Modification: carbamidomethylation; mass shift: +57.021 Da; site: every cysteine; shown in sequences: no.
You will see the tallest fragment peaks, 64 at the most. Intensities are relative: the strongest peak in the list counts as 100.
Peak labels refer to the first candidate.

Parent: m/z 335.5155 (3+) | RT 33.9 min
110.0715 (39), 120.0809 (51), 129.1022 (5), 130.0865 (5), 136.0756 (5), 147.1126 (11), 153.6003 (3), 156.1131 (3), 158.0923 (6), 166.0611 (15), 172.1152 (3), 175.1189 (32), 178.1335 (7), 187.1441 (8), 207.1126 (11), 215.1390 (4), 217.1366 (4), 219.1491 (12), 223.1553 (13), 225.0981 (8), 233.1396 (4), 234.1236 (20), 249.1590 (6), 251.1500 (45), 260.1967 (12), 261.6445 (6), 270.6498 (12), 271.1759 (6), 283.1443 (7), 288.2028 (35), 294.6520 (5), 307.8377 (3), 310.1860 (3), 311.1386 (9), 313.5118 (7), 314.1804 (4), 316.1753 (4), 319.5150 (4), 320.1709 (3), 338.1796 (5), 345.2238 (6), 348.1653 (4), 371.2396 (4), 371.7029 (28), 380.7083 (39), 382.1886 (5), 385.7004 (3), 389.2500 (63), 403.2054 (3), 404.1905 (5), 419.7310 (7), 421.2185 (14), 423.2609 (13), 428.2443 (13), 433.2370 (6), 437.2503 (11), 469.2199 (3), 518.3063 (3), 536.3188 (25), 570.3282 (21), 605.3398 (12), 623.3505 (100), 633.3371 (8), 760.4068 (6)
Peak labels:
imm(H) 110.0715
imm(F) 120.0809
y(1)-NH3+ 158.0923
y(1)+ 175.1189
internal-TL-CO 187.1441
internal-TL 215.1390
a(2)+ 217.1366
internal-LH-CO 223.1553
internal-HS 225.0981
internal-LH 251.1500
y(2)-NH3+ 271.1759
y(2)+ 288.2028
internal-LHS-H2O 320.1709
internal-LHS 338.1796
y(3)-H2O+ 371.2396
y(6)-H2O++ 371.7029
y(6)++ 380.7083
b(3)+ 382.1886
y(3)+ 389.2500
y(7)-H2O++ 428.2443
y(7)++ 437.2503
b(4)+ 469.2199
y(4)-H2O+ 518.3063
y(4)+ 536.3188
y(5)-H2O+ 605.3398
y(5)+ 623.3505
y(6)+ 760.4068
Peptide call: MLHSFTLR
Estimated confidence: 99%
Mods: none; Molecular formula: C45H73N13O11S; Calculated mass: 1003.5273 Da; Bond coverage: 7 of 7; Taxon: Homo sapiens; Measured neutral mass: 1003.525 Da; Order not shown by the fragments: none

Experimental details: Derived from Homo sapiens. Dissociation method: HCD.